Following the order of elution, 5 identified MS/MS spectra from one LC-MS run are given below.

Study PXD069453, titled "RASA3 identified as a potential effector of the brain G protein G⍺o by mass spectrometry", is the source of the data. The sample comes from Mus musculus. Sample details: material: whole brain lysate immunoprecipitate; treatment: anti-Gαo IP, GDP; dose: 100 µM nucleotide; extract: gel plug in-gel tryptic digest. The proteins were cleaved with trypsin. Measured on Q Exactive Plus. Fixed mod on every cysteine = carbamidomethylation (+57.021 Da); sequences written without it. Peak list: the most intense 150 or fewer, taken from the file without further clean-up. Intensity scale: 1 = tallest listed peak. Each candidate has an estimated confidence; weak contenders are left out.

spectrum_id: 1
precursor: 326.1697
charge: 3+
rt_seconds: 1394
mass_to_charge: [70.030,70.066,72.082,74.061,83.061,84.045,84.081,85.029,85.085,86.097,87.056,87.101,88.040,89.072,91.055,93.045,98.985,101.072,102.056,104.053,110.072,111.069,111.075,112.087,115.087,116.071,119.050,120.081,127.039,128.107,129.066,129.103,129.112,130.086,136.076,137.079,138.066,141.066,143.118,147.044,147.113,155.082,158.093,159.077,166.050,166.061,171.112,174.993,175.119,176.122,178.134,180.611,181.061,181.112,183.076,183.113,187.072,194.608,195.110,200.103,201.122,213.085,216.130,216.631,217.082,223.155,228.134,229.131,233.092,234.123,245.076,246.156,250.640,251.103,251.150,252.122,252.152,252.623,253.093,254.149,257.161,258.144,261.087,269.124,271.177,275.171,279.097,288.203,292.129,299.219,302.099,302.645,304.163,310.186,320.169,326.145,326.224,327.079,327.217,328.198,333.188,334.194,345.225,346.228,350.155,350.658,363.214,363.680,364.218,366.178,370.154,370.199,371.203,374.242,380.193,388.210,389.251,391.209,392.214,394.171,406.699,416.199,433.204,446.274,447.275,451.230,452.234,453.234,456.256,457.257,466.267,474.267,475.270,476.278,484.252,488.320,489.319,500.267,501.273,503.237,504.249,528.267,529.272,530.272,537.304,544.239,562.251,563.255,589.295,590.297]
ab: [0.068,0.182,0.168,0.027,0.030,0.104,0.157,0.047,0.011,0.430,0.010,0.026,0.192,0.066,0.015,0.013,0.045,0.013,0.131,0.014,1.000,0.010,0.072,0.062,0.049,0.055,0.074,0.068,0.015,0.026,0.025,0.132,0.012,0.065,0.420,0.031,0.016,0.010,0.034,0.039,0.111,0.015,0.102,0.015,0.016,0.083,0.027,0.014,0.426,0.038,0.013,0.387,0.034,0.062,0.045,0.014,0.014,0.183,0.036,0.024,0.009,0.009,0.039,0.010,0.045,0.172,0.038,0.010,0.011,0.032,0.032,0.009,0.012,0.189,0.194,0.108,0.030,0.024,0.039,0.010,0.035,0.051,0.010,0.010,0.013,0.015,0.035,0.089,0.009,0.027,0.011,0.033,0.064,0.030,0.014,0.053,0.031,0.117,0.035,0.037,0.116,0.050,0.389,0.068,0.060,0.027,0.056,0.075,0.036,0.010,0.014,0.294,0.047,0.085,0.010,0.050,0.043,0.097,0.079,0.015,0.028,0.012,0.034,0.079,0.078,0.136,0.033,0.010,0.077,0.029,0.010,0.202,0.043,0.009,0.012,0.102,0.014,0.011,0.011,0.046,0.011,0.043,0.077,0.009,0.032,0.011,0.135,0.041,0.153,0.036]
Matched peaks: 175.119 (y1) | 288.203 (y2) | 345.225 (y3) | 474.267 (y4) | 589.295 (y5) | 363.680 (y6²⁺) | 251.150 (b2) | 388.210 (b3) | 194.608 (b3²⁺) | 503.237 (b4) | 252.122 (b4²⁺) | 158.093 (y1-NH3) | 271.177 (y2-NH3) | 327.217 (y3-H2O) | 328.198 (y3-NH3) | 456.256 (y4-H2O) | 370.199 (b3-H2O) | 223.155 (a2) | 320.169 (precursor-H2O³⁺) | 143.118 (int. GL-CO) | 159.077 (int. EG-CO) | 171.112 (int. GL) | 187.072 (int. EG) | 217.082 (int. DE-CO) | 245.076 (int. DE) | 253.093 (int. HD) | 302.099 (int. DEG) | 366.178 (int. IHD) | 84.045 (imm E-H2O) | 86.097 (imm L/I) | 88.040 (imm D) | 102.056 (imm E) | 110.072 (imm H) | 112.087 (imm R-NH3) | 129.112 (imm R) | 87.101 (imm L/I iso1) | 111.075 (imm H iso1) | 176.122 (y1 iso1) | 195.110 (b3²⁺ iso1) | 252.152 (b2 iso1) | 252.623 (b4²⁺ iso1) | 346.228 (y3 iso1) | 371.203 (b3-H2O iso1) | 457.257 (y4-H2O iso1) | 475.270 (y4 iso1) | 476.278 (y4 iso2) | 590.297 (y5 iso1)
Assignment: HIHDEGLR
P(correct): 0.99
Elemental formula: C41H65N15O13; Organism: Mus musculus; Order not fixed by the main ion series: H1-I2

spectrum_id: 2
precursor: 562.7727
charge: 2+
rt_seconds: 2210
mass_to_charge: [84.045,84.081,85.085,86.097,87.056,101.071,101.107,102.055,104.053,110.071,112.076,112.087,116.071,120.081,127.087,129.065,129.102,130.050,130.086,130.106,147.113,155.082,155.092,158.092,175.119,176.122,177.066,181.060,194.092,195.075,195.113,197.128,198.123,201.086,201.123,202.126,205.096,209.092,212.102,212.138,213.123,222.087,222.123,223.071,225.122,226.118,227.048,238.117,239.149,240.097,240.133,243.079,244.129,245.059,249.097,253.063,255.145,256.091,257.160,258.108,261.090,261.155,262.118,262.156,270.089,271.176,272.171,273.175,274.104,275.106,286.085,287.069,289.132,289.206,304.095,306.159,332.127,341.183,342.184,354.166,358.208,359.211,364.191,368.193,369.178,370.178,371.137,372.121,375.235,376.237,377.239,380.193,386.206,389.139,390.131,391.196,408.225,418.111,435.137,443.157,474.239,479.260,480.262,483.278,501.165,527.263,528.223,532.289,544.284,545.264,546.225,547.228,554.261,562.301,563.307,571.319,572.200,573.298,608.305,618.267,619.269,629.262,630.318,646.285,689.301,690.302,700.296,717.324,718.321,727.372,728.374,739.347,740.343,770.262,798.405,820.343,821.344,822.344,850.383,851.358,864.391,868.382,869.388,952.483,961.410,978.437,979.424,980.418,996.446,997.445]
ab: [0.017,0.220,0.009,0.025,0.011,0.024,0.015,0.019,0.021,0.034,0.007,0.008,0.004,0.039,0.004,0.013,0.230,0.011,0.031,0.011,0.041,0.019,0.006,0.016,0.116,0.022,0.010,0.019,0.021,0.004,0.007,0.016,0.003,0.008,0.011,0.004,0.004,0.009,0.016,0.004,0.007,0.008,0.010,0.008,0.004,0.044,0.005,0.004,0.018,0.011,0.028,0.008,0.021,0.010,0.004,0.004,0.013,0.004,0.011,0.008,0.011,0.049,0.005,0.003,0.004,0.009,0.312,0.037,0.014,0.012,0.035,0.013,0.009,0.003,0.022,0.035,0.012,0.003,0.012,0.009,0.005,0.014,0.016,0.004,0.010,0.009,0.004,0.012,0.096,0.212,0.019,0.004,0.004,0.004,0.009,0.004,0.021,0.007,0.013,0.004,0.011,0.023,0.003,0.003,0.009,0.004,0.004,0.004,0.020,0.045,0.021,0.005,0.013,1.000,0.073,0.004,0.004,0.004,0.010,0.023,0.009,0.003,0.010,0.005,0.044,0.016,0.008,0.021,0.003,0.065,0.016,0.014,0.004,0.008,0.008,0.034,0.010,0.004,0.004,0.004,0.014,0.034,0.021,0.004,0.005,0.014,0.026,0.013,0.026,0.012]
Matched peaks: 147.113 (y1) | 261.155 (y2) | 408.225 (y3) | 479.260 (y4) | 240.133 (y4²⁺) | 608.305 (y5) | 739.347 (y6) | 868.382 (y7) | 996.446 (y8) | 257.160 (b2) | 386.206 (b3) | 646.285 (b5) | 717.324 (b6) | 864.391 (b7) | 978.437 (b8) | 129.102 (y1-H2O) | 130.086 (y1-NH3) | 244.129 (y2-NH3) | 391.196 (y3-NH3) | 850.383 (y7-H2O) | 851.358 (y7-NH3) | 979.424 (y8-NH3) | 239.149 (b2-H2O) | 368.193 (b3-H2O) | 369.178 (b3-NH3) | 629.262 (b5-NH3) | 700.296 (b6-NH3) | 961.410 (b8-NH3) | 101.107 (a1) | 358.208 (a3) | 554.261 (precursor-NH3²⁺) | 84.045 (imm E-H2O) | 84.081 (imm K-NH3) | 87.056 (imm N) | 101.071 (imm Q) | 102.055 (imm E) | 104.053 (imm M) | 120.081 (imm F) | 85.085 (imm K-NH3 iso1) | 130.106 (y1-H2O iso1) | 262.156 (y2 iso1) | 480.262 (y4 iso1) | 718.321 (b6 iso1) | 869.388 (y7 iso1) | 997.445 (y8 iso1)
Assignment: KQEMEAFNK
P(correct): 0.99
Elemental formula: C48H77N13O16S; Organism: Mus musculus; Order not fixed by the main ion series: none

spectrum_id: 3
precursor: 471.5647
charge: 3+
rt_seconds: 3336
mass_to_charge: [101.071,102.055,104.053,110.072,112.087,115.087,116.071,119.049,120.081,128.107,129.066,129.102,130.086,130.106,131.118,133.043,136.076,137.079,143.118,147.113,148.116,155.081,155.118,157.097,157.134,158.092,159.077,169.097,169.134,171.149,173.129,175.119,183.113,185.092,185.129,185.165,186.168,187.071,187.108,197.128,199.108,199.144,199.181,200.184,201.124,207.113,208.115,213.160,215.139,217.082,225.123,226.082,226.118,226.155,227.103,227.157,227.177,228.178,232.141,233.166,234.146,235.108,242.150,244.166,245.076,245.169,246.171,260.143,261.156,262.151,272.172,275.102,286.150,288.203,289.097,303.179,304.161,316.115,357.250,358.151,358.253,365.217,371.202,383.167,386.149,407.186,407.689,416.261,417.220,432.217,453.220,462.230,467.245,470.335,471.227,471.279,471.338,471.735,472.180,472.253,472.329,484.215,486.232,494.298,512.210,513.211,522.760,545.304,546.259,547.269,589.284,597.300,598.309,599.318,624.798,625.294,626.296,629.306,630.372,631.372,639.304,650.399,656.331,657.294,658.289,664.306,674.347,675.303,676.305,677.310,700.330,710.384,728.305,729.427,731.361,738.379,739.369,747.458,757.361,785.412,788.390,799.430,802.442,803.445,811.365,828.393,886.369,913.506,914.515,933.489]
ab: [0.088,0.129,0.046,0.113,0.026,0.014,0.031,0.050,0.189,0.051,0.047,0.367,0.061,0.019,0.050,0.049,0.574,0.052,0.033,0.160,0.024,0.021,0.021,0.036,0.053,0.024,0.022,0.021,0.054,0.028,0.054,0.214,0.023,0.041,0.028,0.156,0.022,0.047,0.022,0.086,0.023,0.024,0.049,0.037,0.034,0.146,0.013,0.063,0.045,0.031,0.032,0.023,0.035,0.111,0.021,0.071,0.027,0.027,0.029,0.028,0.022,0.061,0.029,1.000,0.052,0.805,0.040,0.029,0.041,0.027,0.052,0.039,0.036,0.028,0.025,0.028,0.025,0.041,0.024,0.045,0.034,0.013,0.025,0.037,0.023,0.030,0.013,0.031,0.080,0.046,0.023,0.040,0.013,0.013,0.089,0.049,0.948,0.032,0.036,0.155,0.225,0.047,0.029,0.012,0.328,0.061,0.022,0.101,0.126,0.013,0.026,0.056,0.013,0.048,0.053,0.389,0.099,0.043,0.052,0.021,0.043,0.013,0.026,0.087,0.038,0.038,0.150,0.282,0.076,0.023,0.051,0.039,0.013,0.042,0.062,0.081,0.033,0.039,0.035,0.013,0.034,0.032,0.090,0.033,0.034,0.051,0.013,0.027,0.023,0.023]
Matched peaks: 175.119 (y1) | 303.179 (y2) | 417.220 (y3) | 546.259 (y4) | 675.303 (y5) | 788.390 (y6) | 383.167 (b3) | 512.210 (b4) | 625.294 (b5) | 738.379 (b6) | 158.092 (y1-NH3) | 286.150 (y2-NH3) | 657.294 (y5-H2O) | 484.215 (a4) | 597.300 (a5) | 710.384 (a6) | 101.071 (imm Q) | 102.055 (imm E) | 112.087 (imm R-NH3) | 513.211 (b4 iso1) | 626.296 (b5 iso1) | 676.305 (y5 iso1) | 677.310 (y5 iso2)
Assignment: (-17.03)-QRDELIEENQR
P(correct): 0.99
Elemental formula: C57H93N19O23; Organism: Mus musculus; Order not fixed by the main ion series: Q1-D3
Probably co-isolated: YADEMKEIQER [z=3] - 235.108 (b2) | 304.161 (y2) | 432.217 (y3) | 545.304 (y4) | 674.347 (y5) | 802.442 (y6) | 933.489 (y7)

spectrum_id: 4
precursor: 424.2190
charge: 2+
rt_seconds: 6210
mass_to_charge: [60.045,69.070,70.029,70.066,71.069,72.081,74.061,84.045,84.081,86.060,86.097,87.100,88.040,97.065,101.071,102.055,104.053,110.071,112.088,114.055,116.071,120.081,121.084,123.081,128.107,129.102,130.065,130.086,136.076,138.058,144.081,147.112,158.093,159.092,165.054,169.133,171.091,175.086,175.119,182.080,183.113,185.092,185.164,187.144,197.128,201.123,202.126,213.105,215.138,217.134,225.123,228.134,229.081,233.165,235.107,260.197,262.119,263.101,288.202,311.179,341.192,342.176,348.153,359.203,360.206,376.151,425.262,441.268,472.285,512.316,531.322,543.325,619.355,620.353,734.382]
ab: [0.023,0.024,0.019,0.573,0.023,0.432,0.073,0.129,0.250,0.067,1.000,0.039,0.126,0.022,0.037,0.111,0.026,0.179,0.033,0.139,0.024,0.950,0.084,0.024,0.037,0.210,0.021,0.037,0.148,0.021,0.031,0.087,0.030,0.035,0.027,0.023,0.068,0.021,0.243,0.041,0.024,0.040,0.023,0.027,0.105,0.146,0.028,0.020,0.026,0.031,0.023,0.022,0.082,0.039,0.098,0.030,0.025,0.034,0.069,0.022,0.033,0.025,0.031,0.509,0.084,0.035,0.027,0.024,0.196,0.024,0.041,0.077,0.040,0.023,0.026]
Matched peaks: 175.119 (y1) | 359.203 (y3) | 472.285 (y4) | 619.355 (y5) | 734.382 (y6) | 114.055 (b1) | 229.081 (b2) | 376.151 (b3) | 158.093 (y1-NH3) | 341.192 (y3-H2O) | 342.176 (y3-NH3) | 228.134 (y4-NH3²⁺) | 86.060 (a1) | 348.153 (a3) | 185.092 (int. PS) | 235.107 (int. DF-CO) | 263.101 (int. DF) | 60.045 (imm S) | 70.066 (imm P) | 86.097 (imm L/I) | 88.040 (imm D) | 112.088 (imm R-NH3) | 120.081 (imm F) | 71.069 (imm P iso1) | 87.100 (imm L/I iso1) | 121.084 (imm F iso1) | 360.206 (y3 iso1) | 620.353 (y5 iso1)
Assignment: (+42.01)-ADFLPSR
P(correct): 0.99
Elemental formula: C38H58N10O12; Organism: Mus musculus; Order not fixed by the main ion series: P5-S6

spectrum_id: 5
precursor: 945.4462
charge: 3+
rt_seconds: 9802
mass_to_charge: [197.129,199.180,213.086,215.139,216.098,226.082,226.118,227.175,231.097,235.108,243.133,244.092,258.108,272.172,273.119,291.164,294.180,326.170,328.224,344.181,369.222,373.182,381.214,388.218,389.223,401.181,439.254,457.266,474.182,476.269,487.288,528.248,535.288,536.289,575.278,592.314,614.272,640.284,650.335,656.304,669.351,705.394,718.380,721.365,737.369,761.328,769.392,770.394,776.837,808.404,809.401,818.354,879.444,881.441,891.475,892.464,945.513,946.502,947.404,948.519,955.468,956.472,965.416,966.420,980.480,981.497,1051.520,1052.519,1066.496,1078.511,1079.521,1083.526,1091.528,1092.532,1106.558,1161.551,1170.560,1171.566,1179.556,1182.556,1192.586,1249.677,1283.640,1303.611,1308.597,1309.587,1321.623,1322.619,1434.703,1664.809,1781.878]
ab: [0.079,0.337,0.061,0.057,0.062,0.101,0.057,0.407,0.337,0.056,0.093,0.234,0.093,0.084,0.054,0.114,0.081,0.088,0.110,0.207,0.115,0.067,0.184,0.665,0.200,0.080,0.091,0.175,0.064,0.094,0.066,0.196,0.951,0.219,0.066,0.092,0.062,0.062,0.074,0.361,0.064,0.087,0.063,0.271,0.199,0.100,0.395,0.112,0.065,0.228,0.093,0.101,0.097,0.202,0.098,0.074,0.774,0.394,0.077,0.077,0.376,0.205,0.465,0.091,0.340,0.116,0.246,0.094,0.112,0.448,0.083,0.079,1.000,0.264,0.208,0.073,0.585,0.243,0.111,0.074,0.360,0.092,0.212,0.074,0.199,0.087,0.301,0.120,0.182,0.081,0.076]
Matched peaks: 294.180 (y2) | 381.214 (y3) | 528.248 (y4) | 656.304 (y5) | 769.392 (y6) | 955.468 (y7) | 1083.526 (y8) | 1170.560 (y9) | 1283.640 (y10) | 761.328 (b7) | 818.354 (b8) | 965.416 (b9) | 1078.511 (b10) | 1179.556 (b11) | 1308.597 (b12) | 705.394 (y6-CH4SO) | 891.475 (y7-CH4SO) | 1066.496 (y8-NH3) | 1106.558 (y9-CH4SO) | 947.404 (b9-H2O) | 1161.551 (b11-H2O) | 326.170 (int. LTE-H2O) | 344.181 (int. LTE) | 474.182 (int. TENE) | 770.394 (y6 iso1) | 956.472 (y7 iso1) | 966.420 (b9 iso1) | 1079.521 (b10 iso1) | 1171.566 (y9 iso1)
Assignment: KIDSDSDGFLTENELSQWIQM(+15.99)SFK
P(correct): 0.99
Elemental formula: C124H188N30O44S; Organism: Mus musculus; Order not fixed by the main ion series: K1-D7, N13-E14, F23-K24